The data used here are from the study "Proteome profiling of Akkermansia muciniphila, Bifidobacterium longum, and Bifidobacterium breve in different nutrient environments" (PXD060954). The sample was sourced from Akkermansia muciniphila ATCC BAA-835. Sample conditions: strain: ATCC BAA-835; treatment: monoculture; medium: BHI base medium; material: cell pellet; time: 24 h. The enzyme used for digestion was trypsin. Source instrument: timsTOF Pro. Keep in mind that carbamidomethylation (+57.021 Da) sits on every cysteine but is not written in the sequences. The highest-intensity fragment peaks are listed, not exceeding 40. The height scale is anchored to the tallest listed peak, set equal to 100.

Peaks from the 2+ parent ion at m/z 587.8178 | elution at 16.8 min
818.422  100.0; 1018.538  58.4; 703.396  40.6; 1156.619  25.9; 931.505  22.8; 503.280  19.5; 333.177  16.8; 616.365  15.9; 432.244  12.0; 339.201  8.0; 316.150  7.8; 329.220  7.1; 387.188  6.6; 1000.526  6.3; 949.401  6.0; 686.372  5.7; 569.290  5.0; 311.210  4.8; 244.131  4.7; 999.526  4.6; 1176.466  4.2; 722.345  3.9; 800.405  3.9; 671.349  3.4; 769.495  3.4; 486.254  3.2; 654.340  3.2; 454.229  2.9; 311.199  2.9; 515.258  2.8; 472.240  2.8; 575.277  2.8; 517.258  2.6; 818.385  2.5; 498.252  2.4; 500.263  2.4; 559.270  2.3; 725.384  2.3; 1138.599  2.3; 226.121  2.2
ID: GVSLDSLAVGEK (near certain, 99%)
PTMs: none; Molecular formula: C50H87N13O19; Calculated monoisotopic mass: 1173.6241 Da; Precursor error: -2.6 ppm; Share of listed intensity explained: 79%; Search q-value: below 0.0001; Protein: Cupin 2 conserved barrel domain protein (Amuc_0833, B2UQD1); Residues: 23-34; Observed mass: 1173.621 Da; Order taken from the database: G1-V2, G10-K12
Peak annotations:
244.131  b3
316.150  y3-17
333.177  y3
339.201  b4-18
387.188  internal DSLA
432.244  y4
454.229  b5-18
472.240  b5
486.254  y5-17
503.280  y5
559.270  b6
616.365  y6
654.340  b7-18
686.372  y7-17
703.396  y7
725.384  b8-18
800.405  y8-18
818.422  y8
931.505  y9
1000.526  y10-18
1018.538  y10